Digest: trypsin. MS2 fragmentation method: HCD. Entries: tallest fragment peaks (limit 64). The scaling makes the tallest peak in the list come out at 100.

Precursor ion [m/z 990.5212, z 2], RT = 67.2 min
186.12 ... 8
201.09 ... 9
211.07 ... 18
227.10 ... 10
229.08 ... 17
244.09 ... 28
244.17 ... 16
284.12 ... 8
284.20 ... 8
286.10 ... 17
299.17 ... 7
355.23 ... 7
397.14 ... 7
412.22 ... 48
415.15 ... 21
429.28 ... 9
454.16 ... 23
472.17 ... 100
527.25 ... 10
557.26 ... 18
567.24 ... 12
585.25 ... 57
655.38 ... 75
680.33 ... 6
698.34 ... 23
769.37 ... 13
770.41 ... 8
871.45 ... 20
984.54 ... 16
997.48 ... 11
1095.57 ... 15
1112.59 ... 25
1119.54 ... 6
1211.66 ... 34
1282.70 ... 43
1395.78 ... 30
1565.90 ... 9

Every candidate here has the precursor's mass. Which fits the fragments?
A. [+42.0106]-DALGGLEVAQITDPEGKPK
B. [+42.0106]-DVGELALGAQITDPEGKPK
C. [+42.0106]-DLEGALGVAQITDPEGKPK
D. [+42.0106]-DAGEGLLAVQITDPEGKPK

(D)

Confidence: confident
Peaks accounted for:
186.12 → int(GK)
201.09 → a_2+
211.07 → b_2-H2O+
227.10 → int(PE)
229.08 → b_2+
244.09 → int(GEG)
244.17 → y_2+
284.12 → int(PEG)
284.20 → int(GLL)
286.10 → b_3+
299.17 → int(AVQ)
355.23 → y_3-NH3+
397.14 → b_4-H2O+
412.22 → int(PEGK)
415.15 → b_4+
429.28 → y_4+
454.16 → b_5-H2O+
472.17 → b_5+
557.26 → a_6+
567.24 → b_6-H2O+
585.25 → b_6+
655.38 → y_6+
680.33 → b_7-H2O+
698.34 → b_7+
769.37 → b_8+
770.41 → y_7+
871.45 → y_8+
984.54 → y_9+
1095.57 → y_10-NH3+
1112.59 → y_10+
1211.66 → y_11+
1282.70 → y_12+
1395.78 → y_13+
1565.90 → y_15+